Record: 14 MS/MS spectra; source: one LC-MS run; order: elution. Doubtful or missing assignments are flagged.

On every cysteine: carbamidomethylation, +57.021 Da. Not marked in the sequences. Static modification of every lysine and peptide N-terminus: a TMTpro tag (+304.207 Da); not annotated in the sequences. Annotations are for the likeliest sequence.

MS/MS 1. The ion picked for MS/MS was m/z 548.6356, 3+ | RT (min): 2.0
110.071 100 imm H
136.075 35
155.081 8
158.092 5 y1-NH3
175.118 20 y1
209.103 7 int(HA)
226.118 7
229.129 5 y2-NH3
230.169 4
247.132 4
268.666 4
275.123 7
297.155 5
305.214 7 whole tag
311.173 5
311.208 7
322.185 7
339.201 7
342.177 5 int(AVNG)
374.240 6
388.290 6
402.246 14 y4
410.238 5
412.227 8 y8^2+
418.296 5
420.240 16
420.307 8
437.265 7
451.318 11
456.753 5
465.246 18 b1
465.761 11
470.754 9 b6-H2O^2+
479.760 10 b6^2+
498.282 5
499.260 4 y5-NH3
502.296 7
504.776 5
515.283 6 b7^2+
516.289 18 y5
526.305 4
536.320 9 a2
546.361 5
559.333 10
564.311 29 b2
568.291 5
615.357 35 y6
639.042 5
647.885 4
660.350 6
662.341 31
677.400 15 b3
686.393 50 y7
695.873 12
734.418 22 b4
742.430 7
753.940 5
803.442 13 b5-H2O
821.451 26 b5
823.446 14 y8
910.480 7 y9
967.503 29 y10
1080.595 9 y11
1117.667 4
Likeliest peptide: CVIGSHAVNGVAR
Chance of being right: 0.99
Precursor error: -2.9 ppm
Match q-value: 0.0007
Protein: Glycogen phosphorylase, brain form (PYGB, P11216)
Protein's organism: Homo sapiens

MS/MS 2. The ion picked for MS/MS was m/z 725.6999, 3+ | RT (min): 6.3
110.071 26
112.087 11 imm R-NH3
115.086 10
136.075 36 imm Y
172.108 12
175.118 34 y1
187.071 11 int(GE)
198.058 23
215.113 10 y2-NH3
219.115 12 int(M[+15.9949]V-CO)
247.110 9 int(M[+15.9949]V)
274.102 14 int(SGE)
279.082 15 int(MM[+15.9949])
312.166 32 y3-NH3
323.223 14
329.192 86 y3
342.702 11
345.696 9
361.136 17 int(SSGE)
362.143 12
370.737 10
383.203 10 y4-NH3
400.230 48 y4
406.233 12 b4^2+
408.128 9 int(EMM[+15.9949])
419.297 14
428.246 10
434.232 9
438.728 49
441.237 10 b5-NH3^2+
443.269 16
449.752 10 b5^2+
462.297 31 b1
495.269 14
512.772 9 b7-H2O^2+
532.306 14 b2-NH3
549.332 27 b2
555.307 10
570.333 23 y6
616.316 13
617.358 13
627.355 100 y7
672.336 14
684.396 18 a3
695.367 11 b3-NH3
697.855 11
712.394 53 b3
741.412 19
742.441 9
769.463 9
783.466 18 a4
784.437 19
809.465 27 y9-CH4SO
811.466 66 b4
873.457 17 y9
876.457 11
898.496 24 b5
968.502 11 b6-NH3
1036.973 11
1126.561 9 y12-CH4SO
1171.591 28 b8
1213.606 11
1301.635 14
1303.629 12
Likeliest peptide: R[+0.9840]SYVSSGEMM[+15.9949]VGGLAPGR
Chance of being right: 0.85
Precursor error: -0.3 ppm
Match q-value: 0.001
Protein: Glial fibrillary acidic protein (GFAP, P14136)
Protein's organism: Homo sapiens

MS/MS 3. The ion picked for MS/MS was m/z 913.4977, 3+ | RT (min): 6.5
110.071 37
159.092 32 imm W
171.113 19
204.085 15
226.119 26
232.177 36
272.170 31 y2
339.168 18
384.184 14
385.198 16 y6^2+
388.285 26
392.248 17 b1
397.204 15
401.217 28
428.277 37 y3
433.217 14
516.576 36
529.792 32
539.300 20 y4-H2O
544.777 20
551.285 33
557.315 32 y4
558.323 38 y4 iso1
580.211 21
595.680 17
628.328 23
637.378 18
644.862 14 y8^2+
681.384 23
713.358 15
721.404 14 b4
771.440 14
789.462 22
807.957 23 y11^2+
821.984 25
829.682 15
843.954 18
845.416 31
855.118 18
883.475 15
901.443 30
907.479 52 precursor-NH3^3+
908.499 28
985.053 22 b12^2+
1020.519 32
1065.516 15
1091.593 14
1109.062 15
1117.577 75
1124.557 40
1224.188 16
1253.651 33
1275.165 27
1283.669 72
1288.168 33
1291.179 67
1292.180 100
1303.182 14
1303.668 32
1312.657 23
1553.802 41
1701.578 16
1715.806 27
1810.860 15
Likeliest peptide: SLSESWEVINSKPDERPR via the M+1 peak
Chance of being right: 0.70

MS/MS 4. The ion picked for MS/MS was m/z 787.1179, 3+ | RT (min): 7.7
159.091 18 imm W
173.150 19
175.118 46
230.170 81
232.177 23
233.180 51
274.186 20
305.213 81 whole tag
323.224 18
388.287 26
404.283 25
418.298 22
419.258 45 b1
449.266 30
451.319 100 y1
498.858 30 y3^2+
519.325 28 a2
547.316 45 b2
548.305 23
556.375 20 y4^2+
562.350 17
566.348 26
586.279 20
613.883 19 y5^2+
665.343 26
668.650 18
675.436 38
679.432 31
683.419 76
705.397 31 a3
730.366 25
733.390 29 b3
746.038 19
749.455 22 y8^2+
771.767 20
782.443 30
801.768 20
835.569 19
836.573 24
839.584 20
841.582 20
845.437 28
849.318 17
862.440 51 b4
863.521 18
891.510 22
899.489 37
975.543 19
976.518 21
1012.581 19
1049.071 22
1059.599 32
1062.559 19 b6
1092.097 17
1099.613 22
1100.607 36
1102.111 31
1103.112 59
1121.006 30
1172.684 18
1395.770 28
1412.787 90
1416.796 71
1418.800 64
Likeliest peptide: NQWQ[+0.9840]LSADDLKK
Chance of being right: 0.99
Precursor error: -2.0 ppm
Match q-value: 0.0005
Protein: 2',3'-cyclic-nucleotide 3'-phosphodiesterase (CNP, P09543)
Protein's organism: Homo sapiens

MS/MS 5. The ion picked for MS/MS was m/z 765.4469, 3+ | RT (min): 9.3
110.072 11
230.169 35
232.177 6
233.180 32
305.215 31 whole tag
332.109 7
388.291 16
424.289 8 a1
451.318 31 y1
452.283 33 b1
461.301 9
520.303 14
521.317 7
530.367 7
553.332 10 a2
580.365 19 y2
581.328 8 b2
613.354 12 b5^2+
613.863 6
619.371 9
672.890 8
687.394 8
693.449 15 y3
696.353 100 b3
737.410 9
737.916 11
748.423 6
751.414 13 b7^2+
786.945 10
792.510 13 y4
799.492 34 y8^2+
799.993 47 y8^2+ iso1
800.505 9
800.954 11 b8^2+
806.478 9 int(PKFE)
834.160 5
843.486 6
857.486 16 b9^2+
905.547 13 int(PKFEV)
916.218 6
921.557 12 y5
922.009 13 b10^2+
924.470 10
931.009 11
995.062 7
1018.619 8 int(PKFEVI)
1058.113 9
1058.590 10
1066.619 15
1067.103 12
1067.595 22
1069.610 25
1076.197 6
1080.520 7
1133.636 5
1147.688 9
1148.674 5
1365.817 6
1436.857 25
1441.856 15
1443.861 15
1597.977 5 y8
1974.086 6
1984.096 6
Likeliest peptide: FEDPKFEVIEK via the M+1 peak
Chance of being right: 0.90

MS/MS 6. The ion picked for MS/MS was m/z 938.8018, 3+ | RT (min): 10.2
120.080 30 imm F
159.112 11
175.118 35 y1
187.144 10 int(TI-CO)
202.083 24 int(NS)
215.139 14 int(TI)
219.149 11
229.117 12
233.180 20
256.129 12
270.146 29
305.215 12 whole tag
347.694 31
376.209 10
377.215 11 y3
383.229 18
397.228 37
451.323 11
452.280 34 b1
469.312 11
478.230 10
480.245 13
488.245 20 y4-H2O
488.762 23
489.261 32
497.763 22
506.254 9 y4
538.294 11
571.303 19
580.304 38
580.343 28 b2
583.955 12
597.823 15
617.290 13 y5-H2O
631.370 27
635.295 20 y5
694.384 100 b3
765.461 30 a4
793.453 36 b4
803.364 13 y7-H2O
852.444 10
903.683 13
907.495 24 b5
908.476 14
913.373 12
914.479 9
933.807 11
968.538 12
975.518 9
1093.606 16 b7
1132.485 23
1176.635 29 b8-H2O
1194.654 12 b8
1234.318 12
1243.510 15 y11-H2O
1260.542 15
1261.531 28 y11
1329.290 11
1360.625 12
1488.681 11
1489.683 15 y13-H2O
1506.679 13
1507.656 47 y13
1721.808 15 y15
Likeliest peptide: FQNVNSVTIFVQSN[-17.0265]QGEEETTR
Chance of being right: 0.35
Alternatives: FQNVNSVTIFVQ[-17.0265]SNQGEEETTR, probability 0.25; FQNVNSVTIFVQSNQ[-17.0265]GEEETTR, probability 0.15

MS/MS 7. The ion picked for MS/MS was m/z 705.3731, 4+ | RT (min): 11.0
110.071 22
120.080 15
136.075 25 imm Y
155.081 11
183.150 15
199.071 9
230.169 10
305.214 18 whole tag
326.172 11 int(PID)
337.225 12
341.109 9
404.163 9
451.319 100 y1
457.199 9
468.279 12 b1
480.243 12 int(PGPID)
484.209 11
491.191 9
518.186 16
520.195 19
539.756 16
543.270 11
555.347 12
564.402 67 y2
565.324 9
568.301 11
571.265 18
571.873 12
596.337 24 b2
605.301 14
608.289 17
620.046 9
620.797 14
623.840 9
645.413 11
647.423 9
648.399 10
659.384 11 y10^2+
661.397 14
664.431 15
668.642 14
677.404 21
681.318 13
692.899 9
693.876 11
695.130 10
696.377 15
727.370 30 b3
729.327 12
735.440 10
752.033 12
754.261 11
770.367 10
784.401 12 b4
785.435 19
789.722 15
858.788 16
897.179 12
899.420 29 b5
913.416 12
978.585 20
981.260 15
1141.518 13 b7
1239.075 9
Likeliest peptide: YQMGDQNVYPGPIDNSGLLK via the M+1 peak
Chance of being right: 0.90
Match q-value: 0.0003
Protein: Ubiquitin carboxyl-terminal hydrolase 15 (USP15, Q9Y4E8)
Protein's organism: Homo sapiens

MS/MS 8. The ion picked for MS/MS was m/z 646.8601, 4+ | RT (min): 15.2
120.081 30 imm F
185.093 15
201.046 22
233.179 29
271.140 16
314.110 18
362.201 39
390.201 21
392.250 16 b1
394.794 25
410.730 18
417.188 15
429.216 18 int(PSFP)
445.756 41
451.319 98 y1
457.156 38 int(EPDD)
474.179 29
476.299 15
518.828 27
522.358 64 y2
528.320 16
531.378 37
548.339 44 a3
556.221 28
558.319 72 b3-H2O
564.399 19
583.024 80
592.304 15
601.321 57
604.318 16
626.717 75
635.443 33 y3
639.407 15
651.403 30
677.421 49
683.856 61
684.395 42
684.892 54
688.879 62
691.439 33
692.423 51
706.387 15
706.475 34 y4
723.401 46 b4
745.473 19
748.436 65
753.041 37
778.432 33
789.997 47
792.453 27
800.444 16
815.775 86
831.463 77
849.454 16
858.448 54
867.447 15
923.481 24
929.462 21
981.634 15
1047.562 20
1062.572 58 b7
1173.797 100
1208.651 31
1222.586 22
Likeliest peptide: SPSFPLEPDDEVFLAIAK via the M+1 peak
Chance of being right: 0.90
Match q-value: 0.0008
Protein: TBC1 domain family member 7 (TBC1D7, Q9P0N9)
Protein's organism: Homo sapiens

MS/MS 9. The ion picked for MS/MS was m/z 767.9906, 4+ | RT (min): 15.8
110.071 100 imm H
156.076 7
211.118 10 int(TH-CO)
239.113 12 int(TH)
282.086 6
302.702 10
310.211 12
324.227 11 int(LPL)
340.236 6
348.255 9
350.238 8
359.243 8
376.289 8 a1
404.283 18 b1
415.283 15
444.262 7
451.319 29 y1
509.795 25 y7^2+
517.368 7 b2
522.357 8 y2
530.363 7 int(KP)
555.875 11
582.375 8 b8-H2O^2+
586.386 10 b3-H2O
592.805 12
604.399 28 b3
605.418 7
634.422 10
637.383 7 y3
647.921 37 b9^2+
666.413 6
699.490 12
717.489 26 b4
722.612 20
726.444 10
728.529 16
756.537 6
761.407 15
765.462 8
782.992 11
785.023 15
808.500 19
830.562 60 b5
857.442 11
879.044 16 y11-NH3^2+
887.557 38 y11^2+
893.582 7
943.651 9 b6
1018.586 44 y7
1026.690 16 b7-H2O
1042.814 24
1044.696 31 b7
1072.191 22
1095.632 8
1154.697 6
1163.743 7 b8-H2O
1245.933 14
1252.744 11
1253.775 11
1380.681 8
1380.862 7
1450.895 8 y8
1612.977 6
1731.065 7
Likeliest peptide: VISLLLTHLPLLKPGNLDAK via the M+1 peak
Chance of being right: 0.99
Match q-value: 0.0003
Protein: Protein Smaug homolog 1 (SAMD4A, Q9UPU9)
Protein's organism: Homo sapiens

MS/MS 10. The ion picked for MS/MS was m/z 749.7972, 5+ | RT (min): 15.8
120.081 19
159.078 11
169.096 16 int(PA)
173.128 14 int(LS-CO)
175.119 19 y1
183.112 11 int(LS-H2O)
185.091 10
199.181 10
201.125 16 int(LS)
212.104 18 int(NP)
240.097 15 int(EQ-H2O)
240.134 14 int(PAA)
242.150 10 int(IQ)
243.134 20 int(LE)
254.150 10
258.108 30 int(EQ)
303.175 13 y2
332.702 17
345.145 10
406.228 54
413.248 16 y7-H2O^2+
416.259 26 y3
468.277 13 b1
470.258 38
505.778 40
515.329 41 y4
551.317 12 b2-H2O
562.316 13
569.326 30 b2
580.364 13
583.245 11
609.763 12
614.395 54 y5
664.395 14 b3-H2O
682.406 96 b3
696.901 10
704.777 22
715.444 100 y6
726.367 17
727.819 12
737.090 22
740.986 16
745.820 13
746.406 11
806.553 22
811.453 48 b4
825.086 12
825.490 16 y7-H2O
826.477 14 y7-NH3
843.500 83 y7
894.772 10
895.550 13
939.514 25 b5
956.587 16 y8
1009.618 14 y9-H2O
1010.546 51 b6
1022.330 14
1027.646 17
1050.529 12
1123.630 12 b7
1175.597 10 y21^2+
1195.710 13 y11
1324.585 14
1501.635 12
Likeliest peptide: YTLEQALLSASQEIEMHADNPAAIQTVVLQR via the M+1 peak
Chance of being right: 0.99
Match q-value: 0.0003
Protein: Pleckstrin homology domain-containing family A member 5 (PLEKHA5, Q9HAU0)
Protein's organism: Homo sapiens

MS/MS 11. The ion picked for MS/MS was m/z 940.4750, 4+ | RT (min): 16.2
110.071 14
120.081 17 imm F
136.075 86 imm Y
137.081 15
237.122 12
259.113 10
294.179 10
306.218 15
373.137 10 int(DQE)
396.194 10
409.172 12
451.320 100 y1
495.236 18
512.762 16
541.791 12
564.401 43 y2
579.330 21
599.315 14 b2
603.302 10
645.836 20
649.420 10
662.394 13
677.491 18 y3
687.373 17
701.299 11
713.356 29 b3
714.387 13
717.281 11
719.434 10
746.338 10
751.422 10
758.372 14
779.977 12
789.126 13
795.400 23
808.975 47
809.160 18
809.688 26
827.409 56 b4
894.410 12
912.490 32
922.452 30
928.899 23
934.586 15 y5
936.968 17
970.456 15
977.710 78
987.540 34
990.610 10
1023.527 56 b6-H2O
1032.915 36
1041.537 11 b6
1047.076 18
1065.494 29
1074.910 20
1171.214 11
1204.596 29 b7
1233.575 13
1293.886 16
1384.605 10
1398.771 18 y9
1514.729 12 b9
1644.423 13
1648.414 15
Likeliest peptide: YMNNITYYFDNVSSTELYSVDQELLK via the M+1 peak
Chance of being right: 0.90
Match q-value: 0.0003
Protein: La-related protein 1 (LARP1, Q6PKG0)
Protein's organism: Homo sapiens

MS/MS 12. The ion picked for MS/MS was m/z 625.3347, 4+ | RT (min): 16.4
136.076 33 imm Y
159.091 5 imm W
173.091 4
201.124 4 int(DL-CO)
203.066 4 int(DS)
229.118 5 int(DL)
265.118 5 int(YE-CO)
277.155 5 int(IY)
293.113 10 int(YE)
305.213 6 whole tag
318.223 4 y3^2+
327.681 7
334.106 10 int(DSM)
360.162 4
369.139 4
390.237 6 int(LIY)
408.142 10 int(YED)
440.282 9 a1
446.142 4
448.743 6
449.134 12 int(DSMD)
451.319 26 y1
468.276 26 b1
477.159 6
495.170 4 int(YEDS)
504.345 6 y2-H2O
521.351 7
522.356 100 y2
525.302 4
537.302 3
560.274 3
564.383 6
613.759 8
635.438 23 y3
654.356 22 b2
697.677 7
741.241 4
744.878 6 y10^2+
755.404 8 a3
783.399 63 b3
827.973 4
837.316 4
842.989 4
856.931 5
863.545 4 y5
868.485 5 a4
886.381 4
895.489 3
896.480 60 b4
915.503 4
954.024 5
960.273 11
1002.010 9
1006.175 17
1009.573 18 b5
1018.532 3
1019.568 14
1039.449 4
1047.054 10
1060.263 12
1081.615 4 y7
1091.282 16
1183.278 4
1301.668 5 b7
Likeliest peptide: YWELIYEDSMDLIAK via the M+1 peak
Chance of being right: 0.99
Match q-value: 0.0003
Protein: Citrate synthase, mitochondrial (CS, O75390)
Protein's organism: Homo sapiens

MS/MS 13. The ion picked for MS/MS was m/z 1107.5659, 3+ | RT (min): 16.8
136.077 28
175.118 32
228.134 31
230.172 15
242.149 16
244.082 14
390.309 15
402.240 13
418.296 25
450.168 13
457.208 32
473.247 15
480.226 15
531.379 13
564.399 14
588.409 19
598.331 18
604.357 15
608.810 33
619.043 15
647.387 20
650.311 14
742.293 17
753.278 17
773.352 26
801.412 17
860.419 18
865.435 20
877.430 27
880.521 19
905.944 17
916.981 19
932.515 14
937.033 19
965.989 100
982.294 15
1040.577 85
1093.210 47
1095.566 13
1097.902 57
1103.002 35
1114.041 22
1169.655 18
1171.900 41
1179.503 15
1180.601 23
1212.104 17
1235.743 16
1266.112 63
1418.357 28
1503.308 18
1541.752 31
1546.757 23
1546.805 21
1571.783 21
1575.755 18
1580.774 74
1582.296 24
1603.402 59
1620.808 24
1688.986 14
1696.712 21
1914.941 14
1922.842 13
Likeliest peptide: no confident match

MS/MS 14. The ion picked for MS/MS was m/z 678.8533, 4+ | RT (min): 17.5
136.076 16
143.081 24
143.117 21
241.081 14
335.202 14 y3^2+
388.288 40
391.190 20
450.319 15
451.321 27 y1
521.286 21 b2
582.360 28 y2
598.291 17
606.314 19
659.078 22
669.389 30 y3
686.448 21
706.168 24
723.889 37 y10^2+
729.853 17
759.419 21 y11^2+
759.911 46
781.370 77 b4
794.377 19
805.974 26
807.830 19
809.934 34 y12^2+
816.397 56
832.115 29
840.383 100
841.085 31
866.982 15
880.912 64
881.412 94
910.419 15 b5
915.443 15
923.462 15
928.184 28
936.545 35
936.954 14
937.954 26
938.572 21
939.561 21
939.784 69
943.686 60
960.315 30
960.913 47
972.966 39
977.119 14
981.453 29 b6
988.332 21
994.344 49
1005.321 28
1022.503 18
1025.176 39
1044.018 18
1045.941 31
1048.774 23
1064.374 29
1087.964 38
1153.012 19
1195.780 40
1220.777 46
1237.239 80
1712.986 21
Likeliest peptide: SEMEEALTAITEELAVSMK and a sodium ion in place of a proton (+21.982 Da), position not fixed by the fragments
Chance of being right: 0.90
Protein: Neurofilament medium polypeptide (NEFM, P07197)
Protein's organism: Homo sapiens

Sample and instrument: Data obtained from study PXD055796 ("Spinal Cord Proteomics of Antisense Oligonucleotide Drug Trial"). organism=Homo sapiens. Experimental condition: run type: fraction series; material: spinal cord tissue; extract: high-pH reversed-phase peptide fraction; fraction: 87. enzyme=trypsin. MS2 spectra: HCD, acquired on Orbitrap Astral.